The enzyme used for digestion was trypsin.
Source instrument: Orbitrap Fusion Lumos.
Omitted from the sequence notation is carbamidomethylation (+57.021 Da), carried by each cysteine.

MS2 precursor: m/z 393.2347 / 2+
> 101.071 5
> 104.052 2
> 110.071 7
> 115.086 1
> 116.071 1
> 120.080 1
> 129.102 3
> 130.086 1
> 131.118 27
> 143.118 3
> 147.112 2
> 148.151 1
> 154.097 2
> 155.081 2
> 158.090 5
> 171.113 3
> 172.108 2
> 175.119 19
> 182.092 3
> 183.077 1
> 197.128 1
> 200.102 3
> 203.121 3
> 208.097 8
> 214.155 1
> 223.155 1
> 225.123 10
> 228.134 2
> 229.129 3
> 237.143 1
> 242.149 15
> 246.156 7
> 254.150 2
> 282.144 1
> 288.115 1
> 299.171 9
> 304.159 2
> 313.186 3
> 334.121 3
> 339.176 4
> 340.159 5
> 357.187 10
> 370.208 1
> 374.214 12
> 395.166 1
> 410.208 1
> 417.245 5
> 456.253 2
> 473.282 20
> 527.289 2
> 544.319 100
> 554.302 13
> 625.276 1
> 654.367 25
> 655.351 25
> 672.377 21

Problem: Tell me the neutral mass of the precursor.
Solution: Computed: 784.455 Da. Method: (m/z − 1.00728) × 2.

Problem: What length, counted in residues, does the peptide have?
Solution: Length: 7 residues.

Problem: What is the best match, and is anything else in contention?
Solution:
1) LQAVQAR (almost certain)

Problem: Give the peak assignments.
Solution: 101.071 -> imm(Q), 143.118 -> internal AV-CO, 158.090 -> y1-NH3, 171.113 -> internal AV, 172.108 -> internal QA-CO, 175.119 -> y1, 200.102 -> internal QA, 214.155 -> a2, 225.123 -> b2-NH3, 228.134 -> internal VQ, 229.129 -> y2-NH3, 237.143 -> y4^2+, 242.149 -> b2, 246.156 -> y2, 299.171 -> internal QAV, 313.186 -> b3, 357.187 -> y3-NH3, 370.208 -> internal AVQA, 374.214 -> y3, 456.253 -> y4-NH3, 473.282 -> y4, 527.289 -> y5-NH3, 544.319 -> y5, 655.351 -> y6-NH3, 672.377 -> y6

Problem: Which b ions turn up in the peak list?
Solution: b2 and b3.

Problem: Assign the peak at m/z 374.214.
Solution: At m/z 374.214 the ion is y3, which denotes the last 3 residues (QAR), charge 1+.